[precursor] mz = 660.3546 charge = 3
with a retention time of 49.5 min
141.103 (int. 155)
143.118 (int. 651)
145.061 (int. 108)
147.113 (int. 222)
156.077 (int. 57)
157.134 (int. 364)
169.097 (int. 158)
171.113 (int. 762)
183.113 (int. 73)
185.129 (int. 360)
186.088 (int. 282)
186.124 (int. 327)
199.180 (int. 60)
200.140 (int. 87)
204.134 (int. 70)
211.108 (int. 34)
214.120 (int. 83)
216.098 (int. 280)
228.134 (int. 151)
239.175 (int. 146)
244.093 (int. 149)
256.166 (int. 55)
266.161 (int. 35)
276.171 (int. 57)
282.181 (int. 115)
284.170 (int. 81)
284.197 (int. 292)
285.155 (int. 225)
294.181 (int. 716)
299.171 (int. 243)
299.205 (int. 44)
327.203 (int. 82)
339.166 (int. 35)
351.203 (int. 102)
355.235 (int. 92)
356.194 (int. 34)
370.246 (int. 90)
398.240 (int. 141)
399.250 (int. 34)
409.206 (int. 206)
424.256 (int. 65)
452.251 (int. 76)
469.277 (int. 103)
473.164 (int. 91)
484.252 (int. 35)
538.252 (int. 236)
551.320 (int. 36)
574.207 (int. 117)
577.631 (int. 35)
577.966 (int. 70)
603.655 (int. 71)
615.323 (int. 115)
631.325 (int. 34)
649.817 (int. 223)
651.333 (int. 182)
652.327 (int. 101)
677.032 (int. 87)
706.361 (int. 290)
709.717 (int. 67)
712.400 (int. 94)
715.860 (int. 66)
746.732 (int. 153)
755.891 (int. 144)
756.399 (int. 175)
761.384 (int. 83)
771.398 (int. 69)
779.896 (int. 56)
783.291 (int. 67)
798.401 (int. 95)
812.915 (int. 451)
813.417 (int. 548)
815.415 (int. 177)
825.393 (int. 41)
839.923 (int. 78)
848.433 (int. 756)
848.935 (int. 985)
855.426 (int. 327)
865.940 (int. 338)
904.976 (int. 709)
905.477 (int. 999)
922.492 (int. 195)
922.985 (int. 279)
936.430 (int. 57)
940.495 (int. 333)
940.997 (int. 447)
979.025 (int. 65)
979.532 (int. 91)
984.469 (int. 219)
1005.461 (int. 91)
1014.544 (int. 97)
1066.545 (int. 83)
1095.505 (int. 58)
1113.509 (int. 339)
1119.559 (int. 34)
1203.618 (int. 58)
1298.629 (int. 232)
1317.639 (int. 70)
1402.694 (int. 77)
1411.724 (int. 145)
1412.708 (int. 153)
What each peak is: y1 at 147.11; y2 at 294.18; y3 at 409.21; y4 at 538.25; y5 at 651.33; y6 at 798.40; y7 at 855.43; y8 at 984.47; y9 at 1113.51; y10 at 1298.63; y10++ at 649.82; y11 at 1411.72; y11++ at 706.36; y12++ at 755.89; y13++ at 812.92; y14++ at 848.43; y15++ at 904.98; y15+++ at 603.66; y16++ at 940.50; b2 at 171.11; b3 at 284.20; b4 at 355.24; b5 at 469.28; y2-H2O at 276.17; y9-H2O at 1095.51; y14-NH3++ at 839.92; b5-NH3 at 452.25; b6-NH3 at 551.32; b13-H2O++ at 712.40; a2 at 143.12; int(AI-CO) at 157.13; int(AI) at 185.13; int(AN) at 186.09; int(NV-CO) at 186.12; int(NV) at 214.12; int(AIA) at 256.17; int(ANV) at 285.16; int(IAN) at 299.17; int(LK[+57.0215]) at 299.21; int(NVL) at 327.20; int(IANV) at 398.24; y12++ isotope at 756.40; y13++ isotope at 813.42; y14++ isotope at 848.94; y15++ isotope at 905.48; y16++ isotope at 941.00
Best match: VAIANVLK[+57.0215]EEGFIEDFK
Posterior probability: 0.90
Also possible: nothing close
PTMs: carbamidomethylation on K8
Intensity explained: 72%
Bond coverage: 16 of 16
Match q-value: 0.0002
Order taken from the database: none

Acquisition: Sample conditions: method: data-dependent acquisition. Protease used: trypsin. Fragmentation mode: HCD.